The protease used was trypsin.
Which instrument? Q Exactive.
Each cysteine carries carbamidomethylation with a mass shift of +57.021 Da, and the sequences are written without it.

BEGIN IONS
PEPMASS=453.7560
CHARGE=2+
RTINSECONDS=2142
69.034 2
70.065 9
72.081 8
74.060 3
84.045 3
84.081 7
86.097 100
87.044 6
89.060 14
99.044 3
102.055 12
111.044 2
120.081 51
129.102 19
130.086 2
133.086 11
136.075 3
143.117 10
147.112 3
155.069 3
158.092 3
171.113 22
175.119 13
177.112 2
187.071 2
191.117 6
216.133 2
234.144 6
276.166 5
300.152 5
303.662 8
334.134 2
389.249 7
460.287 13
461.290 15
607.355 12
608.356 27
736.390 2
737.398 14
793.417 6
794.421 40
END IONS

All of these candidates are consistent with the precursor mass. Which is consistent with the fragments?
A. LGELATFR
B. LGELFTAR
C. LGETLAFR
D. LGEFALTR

Option D, LGEFALTR.

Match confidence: firm
What each peak is: 74.060 = imm T | 84.045 = imm E-H2O | 86.097 = imm L/I | 102.055 = imm E | 120.081 = imm F | 143.117 = a(2) | 158.092 = y(1)-NH3 | 171.113 = b(2) | 175.119 = y(1) | 187.071 = internal GE | 276.166 = y(2) | 300.152 = b(3) | 389.249 = y(3) | 460.287 = y(4) | 607.355 = y(5) | 736.390 = y(6) | 793.417 = y(7)